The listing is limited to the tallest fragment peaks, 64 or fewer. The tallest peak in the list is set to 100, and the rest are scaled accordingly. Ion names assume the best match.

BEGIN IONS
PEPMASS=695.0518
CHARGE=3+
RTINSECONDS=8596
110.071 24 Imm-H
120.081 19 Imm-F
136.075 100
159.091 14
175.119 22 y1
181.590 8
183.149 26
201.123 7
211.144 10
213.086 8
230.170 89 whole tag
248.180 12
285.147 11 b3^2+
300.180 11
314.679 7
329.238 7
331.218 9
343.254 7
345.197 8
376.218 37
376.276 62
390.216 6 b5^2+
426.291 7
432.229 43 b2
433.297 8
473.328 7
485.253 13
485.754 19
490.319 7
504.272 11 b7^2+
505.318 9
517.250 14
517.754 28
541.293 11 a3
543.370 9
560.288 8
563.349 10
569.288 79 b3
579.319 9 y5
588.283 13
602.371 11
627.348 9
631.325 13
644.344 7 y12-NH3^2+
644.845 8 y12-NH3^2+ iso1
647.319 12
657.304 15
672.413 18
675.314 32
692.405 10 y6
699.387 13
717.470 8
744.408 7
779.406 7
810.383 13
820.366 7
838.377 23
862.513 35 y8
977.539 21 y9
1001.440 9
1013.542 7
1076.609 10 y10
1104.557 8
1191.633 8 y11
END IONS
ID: [+229.1629]-SDHPIIDVN[+0.9840]GIIVFGTR
Certainty: very high
Runners-up: none close
Elemental formula: C91[13C]4H152N23[15N]O28; Precursor error: +1.1 ppm; Matched intensity: 38%; Precursor neutral mass: 2082.134 Da

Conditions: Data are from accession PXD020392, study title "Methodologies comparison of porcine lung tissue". Sample from Sus scrofa domesticus. Sample details: material: lung tissue; tmt mix: control and hydrogen sulfide inhalation lung samples; fraction: fraction 4. The digest was prepared with trypsin. Data were collected with HCD fragmentation on Orbitrap Fusion Lumos.